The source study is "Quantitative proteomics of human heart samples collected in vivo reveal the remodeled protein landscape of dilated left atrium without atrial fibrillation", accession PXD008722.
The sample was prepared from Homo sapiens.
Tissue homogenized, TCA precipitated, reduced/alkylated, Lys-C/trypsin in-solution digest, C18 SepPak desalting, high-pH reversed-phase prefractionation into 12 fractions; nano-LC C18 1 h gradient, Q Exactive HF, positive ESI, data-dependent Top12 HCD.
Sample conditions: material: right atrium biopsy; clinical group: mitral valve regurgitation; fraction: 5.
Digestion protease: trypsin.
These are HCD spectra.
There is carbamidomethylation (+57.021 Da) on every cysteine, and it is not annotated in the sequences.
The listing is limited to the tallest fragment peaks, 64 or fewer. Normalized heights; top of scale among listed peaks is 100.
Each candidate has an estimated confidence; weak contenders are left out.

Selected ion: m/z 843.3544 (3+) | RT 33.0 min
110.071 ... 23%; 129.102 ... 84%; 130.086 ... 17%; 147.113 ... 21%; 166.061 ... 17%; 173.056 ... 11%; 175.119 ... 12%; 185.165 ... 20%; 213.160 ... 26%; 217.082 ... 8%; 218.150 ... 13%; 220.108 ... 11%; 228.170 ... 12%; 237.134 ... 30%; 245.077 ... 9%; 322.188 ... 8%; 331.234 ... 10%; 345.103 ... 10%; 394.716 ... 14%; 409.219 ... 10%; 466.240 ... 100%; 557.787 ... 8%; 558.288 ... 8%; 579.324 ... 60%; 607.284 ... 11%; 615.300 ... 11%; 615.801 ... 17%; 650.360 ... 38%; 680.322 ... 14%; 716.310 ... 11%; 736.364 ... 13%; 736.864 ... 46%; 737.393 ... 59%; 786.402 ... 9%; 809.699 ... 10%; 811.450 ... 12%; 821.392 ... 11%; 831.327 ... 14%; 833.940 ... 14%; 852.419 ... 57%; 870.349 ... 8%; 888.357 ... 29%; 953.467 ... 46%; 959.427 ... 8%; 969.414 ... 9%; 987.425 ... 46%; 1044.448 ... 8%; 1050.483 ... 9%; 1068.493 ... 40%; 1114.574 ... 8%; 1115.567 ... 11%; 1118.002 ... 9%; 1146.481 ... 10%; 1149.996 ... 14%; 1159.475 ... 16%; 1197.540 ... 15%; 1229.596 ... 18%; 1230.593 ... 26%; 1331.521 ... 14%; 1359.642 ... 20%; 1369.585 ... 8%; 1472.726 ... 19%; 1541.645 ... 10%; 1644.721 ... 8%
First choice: VKEDEDDGVGDGDEDTDSAIGSFR
Reliability: 98%
Molecular formula: C101H154N28O48
Calculated monoisotopic mass: 2527.0470 Da
Mass error: -2.2 ppm
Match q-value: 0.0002
Protein: Serine/threonine/tyrosine-interacting-like protein 2 (STYXL2, Q5VZP5)
Taxon: Homo sapiens
Observed mass: 2527.041 Da
Order not shown by the fragments: V1-K2, E3-D6, D7-G8, G12-D13
Interpreted peaks: 175.119 [y(1)], 322.188 [y(2)], 409.219 [y(3)], 466.240 [y(4)], 579.324 [y(5)], 650.360 [y(6)], 737.393 [y(7)], 852.419 [y(8)], 953.467 [y(9)], 1068.493 [y(10)], 1197.540 [y(11)], 1369.585 [y(13)], 1541.645 [y(15)], 228.170 [b(2)], 716.310 [b(6)], 888.357 [b(8)], 987.425 [b(9)], 1044.448 [b(10)], 1159.475 [b(11)], 1331.521 [b(13)], 1050.483 [y(10)-H2O], 870.349 [b(8)-H2O], 969.414 [b(9)-H2O], 959.427 [a(9)], 173.056 [DG internal], 217.082 [DT internal], 245.077 [ED internal], 345.103 [GDGD internal]